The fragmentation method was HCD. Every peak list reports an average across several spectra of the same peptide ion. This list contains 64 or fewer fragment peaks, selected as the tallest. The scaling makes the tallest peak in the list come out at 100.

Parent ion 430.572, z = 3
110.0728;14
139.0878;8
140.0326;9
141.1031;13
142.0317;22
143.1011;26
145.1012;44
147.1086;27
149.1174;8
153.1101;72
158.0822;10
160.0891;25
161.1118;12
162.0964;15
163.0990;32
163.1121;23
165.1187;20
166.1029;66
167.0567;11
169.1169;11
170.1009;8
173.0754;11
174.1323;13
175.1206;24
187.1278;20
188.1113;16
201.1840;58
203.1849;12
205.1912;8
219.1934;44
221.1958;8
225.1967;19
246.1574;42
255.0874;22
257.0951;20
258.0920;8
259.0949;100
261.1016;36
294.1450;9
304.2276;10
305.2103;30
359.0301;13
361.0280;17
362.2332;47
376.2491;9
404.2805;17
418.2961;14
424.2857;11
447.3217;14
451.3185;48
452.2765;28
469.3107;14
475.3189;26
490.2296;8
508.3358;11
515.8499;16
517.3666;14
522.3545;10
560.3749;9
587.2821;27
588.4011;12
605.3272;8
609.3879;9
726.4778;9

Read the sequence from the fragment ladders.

The neutral mass is 1288.694 Da for the 3+ precursor at m/z 430.572.

The y ions, taken from the C-terminus, build up from water plus a proton (19.018):
y1 175.1206: +156.1028 = R
y2 246.1574: +71.0368 = A
y4 490.2296: +244.0722 = tentatively D + E, or M(+15.99) + P, order unknown
y5 587.2821: +97.0525 = P
Gap between the last y ion and the whole peptide (MH+): 702.42 = a stretch that the mass alone does not identify

The b ladder begins at 1.007 (a proton) and is read from the N-terminus:
b1 362.2332: +361.2259 = G with the terminal +304.21
b2 475.3189: +113.0857 = L/I
b3 588.4011: +113.0822 = L/I

Across the two ladders, b 588.4011 to the complement of y 587.2821: 115.03 = D

Result: [iTRAQ8plex]-GLLDP[244.0722 Da]AR, incomplete where a mass is shown. Any L could be I.

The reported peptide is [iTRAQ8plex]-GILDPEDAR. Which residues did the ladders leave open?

244.0722: ED, 244.070 by calculation
The whole peptide comes to 1288.693 Da, against 1288.694 measured.

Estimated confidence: 0.99
Assigned peaks:
ion	m/z
y1	175.1206
y2	246.1574
y5++	294.1450
cleaved tag	305.2103
b1	362.2332
a2	447.3217
b2	475.3189
y4	490.2296
y5	587.2821
b3	588.4011